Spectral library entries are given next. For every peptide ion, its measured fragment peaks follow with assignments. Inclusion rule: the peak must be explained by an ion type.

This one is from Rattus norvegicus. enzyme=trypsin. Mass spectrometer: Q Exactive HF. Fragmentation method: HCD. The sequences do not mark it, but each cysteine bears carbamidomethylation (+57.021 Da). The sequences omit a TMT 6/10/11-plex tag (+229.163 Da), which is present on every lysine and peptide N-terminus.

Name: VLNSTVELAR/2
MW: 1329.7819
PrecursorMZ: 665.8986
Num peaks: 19
102.055 8 immonium E
158.092 9 y1-NH3
175.119 39 y1
229.130 7 y2-NH3
230.171 100 cleaved tag
301.245 15 a1
329.239 22 b1
359.242 12 y3
442.323 8 b2
643.396 5 b4
656.889 8 p-H2O²⁺
657.388 15 p-NH3²⁺
744.451 10 b5
843.522 8 b6
889.486 11 y8
972.555 17 b7
1002.555 19 y9
1085.638 8 b8
1156.664 6 b9
Match confidence: 99%

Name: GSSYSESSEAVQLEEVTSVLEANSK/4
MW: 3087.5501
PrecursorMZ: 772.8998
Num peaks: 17
102.056 31 immonium E
136.076 42 immonium Y
230.171 43 cleaved tag
376.276 100 y1
463.309 34 y2
577.353 54 y3
624.323 25 b4
648.392 45 y4
711.342 14 b5
777.434 46 y5
840.391 26 b6
890.517 39 y6
927.425 25 b7
1143.510 18 b9
1177.663 13 y9
1214.531 26 b10
1313.608 19 b11
Match confidence: 99%

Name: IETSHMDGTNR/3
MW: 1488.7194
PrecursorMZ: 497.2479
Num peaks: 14
104.053 8 immonium M
110.072 100 immonium H
112.087 15 immonium R-NH3
158.092 12 y1-NH3
175.119 74 y1
230.171 45 cleaved tag
390.215 7 y3
447.234 24 y4
472.298 8 b2
562.258 24 y5
573.340 13 b3
642.363 13 b4-H2O
660.377 26 b4
693.301 31 y6
Match confidence: 99%